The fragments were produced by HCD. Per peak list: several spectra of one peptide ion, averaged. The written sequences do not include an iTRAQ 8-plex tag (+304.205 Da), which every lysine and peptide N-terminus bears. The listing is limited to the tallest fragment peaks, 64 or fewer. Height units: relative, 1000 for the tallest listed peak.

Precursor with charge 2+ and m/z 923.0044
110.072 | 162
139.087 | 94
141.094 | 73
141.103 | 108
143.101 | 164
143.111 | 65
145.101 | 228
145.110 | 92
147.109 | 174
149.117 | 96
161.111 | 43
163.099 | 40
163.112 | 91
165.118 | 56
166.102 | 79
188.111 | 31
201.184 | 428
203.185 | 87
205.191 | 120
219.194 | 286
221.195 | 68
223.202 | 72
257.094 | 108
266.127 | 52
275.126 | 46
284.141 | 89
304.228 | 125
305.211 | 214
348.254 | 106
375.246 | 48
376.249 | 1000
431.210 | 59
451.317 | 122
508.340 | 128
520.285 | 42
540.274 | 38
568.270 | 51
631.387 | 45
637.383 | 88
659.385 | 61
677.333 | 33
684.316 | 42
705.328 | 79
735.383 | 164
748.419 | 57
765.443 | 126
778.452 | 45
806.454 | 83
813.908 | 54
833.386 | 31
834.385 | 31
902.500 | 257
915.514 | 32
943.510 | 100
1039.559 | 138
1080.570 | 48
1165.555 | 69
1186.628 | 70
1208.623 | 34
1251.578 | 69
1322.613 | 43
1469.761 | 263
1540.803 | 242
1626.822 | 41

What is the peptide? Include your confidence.
APWFHHQEGK, almost certain, 99%

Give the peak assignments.
110.072 [imm(H)] | 266.127 [internal-HQ] | 275.126 [internal-HH] | 284.141 [internal-PW] | 305.211 [intact tag] | 348.254 [a1] | 376.249 [b1] | 431.210 [internal-PWF] | 451.317 [y1] | 508.340 [y2] | 520.285 [y6 2+] | 568.270 [internal-PWFH] | 631.387 [a3] | 637.383 [y3] | 659.385 [b3] | 705.328 [internal-PWFHH] | 735.383 [y9 2+] | 748.419 [y4-NH3] | 765.443 [y4] | 778.452 [a4] | 806.454 [b4] | 833.386 [internal-PWFHHQ] | 834.385 [internal-PWFHHQ iso1] | 902.500 [y5] | 915.514 [a5] | 943.510 [b5] | 1039.559 [y6] | 1080.570 [b6] | 1186.628 [y7] | 1208.623 [b7] | 1469.761 [y9]

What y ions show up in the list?
y1, y2, y3, y4, y5, y6, y7 and y9.